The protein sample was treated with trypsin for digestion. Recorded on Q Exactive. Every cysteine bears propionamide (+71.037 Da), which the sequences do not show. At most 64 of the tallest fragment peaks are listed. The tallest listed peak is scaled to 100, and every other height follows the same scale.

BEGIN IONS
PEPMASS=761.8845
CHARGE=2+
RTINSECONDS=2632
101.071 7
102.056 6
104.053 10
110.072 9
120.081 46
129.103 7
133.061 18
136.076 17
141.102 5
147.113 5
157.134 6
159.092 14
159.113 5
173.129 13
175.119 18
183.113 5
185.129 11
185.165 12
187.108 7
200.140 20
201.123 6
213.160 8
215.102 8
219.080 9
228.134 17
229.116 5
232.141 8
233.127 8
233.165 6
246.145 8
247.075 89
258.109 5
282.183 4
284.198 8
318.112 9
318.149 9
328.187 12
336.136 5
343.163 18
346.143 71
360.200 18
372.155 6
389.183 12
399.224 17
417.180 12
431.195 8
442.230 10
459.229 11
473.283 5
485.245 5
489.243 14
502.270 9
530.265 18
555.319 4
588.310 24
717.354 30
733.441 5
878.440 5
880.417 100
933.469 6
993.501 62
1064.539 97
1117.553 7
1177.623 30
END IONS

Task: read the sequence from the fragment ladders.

The precursor m/z of 761.8845 at charge 2+ translates to a neutral mass of 1521.754 Da.

We read the y series from the C-terminus, starting from water plus a proton (19.018):
y1 175.119: +156.101 = R
y2 232.141: +57.022 = G
y3 360.200: +128.059 = Q
y4 489.243: +129.043 = E
y5 588.310: +99.067 = V
y6 717.354: +129.044 = E
y7 880.417: +163.063 = Y
y8 993.501: +113.084 = L/I
y9 1064.539: +71.038 = A
y10 1177.623: +113.084 = L/I
How far from the last y ion to MH+? 345.14 = unidentified residues

Reading the b ions from the N-terminus, with a proton (1.007) as the start:
b2 247.075: +246.068 = tentatively D + M, order unknown
b3 346.143: +99.068 = V
b4 459.229: +113.086 = L/I
b5 530.265: +71.036 = A

Putting the steps together: {246.068}VLALYEVEQGR. This is not a full sequence. Leu and Ile weigh the same, so both are written L.

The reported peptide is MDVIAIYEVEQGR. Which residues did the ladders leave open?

246.068: MD, 246.067 by calculation
Calculated mass 1521.750 Da; observed 1521.754 Da.

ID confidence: 0.99
Peak assignments: 880.417 (y7); 1064.539 (y9); 247.075 (b2); 346.143 (b3); 993.501 (y8); 717.354 (y6); 1177.623 (y10); 588.310 (y5); 530.265 (b5); 360.200 (y3); 175.119 (y1); 136.076 (Y immonium); 399.224 (internal-DVIA); 489.243 (y4); 328.187 (internal-DVI); 185.165 (internal-VI-28); 185.129 (internal-IA); 459.229 (b4); 104.053 (M immonium); 318.149 (a3); 502.270 (a5); 219.080 (a2); 213.160 (internal-VI); 284.198 (internal-VIA); 232.141 (y2); 215.102 (internal-DV); 101.071 (Q immonium); 187.108 (internal-DV-28); 201.123 (internal-EV-28); 157.134 (internal-IA-28); 102.056 (E immonium); 258.109 (internal-EQ); 229.116 (internal-EV)